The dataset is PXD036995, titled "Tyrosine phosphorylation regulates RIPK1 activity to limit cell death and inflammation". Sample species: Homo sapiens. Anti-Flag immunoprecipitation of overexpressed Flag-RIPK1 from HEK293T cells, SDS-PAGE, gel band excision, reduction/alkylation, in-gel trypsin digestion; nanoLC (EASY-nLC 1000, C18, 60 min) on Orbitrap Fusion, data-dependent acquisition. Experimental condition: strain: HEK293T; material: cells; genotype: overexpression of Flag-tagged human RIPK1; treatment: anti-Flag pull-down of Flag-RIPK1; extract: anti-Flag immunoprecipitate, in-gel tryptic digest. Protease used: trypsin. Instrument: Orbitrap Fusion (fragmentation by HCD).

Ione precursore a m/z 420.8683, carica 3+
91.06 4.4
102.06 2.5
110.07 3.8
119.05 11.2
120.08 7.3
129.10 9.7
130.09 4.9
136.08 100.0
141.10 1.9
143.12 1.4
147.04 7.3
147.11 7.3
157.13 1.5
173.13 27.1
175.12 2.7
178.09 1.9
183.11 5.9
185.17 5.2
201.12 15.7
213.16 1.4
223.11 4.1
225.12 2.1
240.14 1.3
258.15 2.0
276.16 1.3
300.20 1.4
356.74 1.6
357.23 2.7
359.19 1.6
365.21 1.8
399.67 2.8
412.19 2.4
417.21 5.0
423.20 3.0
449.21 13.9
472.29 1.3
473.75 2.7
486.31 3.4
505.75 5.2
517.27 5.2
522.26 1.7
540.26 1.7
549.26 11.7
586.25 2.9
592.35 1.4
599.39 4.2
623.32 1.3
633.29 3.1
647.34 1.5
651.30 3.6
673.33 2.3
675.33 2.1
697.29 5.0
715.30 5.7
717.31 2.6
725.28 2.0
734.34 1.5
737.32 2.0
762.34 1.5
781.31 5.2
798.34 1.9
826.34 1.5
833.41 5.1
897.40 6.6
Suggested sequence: LSSFESM(ox)TDVK selected as M+1 (prob. 25%)
Fragment ions:
91.06 4.4 ?
102.06 2.5 imm(E)
110.07 3.8 ?
119.05 11.2 ?
120.08 7.3 imm(F)
129.10 9.7 y1-H2O
130.09 4.9 y1-NH3
136.08 100.0 ?
141.10 1.9 ?
143.12 1.4 ?
147.04 7.3 ?
147.11 7.3 y1
157.13 1.5 ?
173.13 27.1 a2
175.12 2.7 ?
178.09 1.9 ?
183.11 5.9 b2-H2O
185.17 5.2 ?
201.12 15.7 b2
213.16 1.4 ?
223.11 4.1 ?
225.12 2.1 ?
240.14 1.3 ?
258.15 2.0 ?
276.16 1.3 ?
300.20 1.4 ?
356.74 1.6 ?
357.23 2.7 ?
359.19 1.6 ?
365.21 1.8 ?
399.67 2.8 ?
412.19 2.4 ?
417.21 5.0 b4-H2O
423.20 3.0 ?
449.21 13.9 ?
472.29 1.3 ?
473.75 2.7 ?
486.31 3.4 ?
505.75 5.2 ?
517.27 5.2 ?
522.26 1.7 ?
540.26 1.7 ?
549.26 11.7 ?
586.25 2.9 ?
592.35 1.4 ?
599.39 4.2 ?
623.32 1.3 ?
633.29 3.1 b6-H2O
647.34 1.5 ?
651.30 3.6 b6
673.33 2.3 ?
675.33 2.1 ?
697.29 5.0 ?
715.30 5.7 ?
717.31 2.6 ?
725.28 2.0 ?
734.34 1.5 b7-CH4SO
737.32 2.0 ?
762.34 1.5 ?
781.31 5.2 ?
798.34 1.9 b7
826.34 1.5 ?
833.41 5.1 ?
897.40 6.6 ?